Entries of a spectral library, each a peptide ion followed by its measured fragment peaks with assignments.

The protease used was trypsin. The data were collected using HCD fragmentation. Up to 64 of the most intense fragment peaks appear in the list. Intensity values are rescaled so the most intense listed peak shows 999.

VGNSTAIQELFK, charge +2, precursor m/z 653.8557
101.071 68 "imm(Q)"
102.056 56 "imm(E)"
104.053 63
110.072 117
120.081 999 "imm(F)"
129.103 230 "a2"
130.086 129 "y1-17"
136.076 207
147.113 240 "y1"
156.077 42
157.097 143 "b2"
157.134 46
159.092 65
169.134 43
172.072 53
173.129 94
175.119 48
187.144 118
201.124 128
202.083 68
215.140 90
216.098 52
217.137 153
219.150 95
233.165 798
235.108 71
245.132 72
258.105 51
258.146 43
260.197 111
261.160 594
263.103 141
271.140 110 "b3"
294.182 118 "y2"
346.140 95
348.191 42
364.151 116
371.192 89 "int IQE"
373.282 48
407.265 77 "y3"
431.233 44
442.232 54 "int AIQE"
474.330 92
490.263 76
536.309 84 "y4"
545.368 54
556.235 60
603.350 63
616.404 86
647.343 49 "y5-17"
664.366 107 "y5"
669.320 53
718.374 125
731.437 47
777.451 141 "y6"
831.457 141 "y7-17"
845.474 120
848.489 206 "y7"
946.520 299
948.515 88
949.533 153 "y8"
1036.568 92 "y9"
1045.589 239
1207.631 71 "y11"
P(correct): 99%